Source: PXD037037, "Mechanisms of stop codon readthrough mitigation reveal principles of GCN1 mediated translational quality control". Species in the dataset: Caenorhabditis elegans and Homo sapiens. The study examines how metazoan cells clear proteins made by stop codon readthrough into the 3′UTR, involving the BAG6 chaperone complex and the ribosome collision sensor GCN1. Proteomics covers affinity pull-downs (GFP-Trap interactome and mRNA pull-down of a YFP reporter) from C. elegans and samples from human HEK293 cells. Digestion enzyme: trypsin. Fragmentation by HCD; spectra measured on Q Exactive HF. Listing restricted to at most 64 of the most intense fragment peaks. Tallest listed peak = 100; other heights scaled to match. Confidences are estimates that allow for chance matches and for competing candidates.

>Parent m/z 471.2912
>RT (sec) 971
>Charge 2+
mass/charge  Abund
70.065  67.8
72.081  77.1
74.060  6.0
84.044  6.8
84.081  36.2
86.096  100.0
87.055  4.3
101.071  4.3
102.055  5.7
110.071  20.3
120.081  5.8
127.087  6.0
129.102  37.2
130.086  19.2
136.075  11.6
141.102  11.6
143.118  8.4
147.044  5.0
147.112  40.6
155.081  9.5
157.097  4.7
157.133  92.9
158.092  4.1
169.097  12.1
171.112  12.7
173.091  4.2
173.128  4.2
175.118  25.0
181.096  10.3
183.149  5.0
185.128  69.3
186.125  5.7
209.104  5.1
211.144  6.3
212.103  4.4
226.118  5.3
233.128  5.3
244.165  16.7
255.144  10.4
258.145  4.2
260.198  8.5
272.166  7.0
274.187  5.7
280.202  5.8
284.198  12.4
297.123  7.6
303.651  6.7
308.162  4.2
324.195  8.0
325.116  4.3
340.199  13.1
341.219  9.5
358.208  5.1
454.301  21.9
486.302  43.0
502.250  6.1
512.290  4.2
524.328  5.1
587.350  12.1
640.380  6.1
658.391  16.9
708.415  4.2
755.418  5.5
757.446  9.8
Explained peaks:
  147.112 y1
  486.302 y4
  587.350 y5
  658.391 y6
  185.128 b2
  284.198 b3
  129.102 y1-H2O
  130.086 y1-NH3
  640.380 y6-H2O
  157.133 a2
  127.087 internal-PG-CO
  143.118 internal-VA-CO
  155.081 internal-PG
  171.112 internal-VA
  173.091 internal-AT
  340.199 internal-PGK[Carbamidomethyl]
  70.065 Imm-P
  72.081 Imm-V
  74.060 Imm-T
  84.081 Imm-K-NH3
  86.096 Imm-L/I
Sequences that fit:
#1 ALVATPGK[Carbamidomethyl]K (moderate, 70%)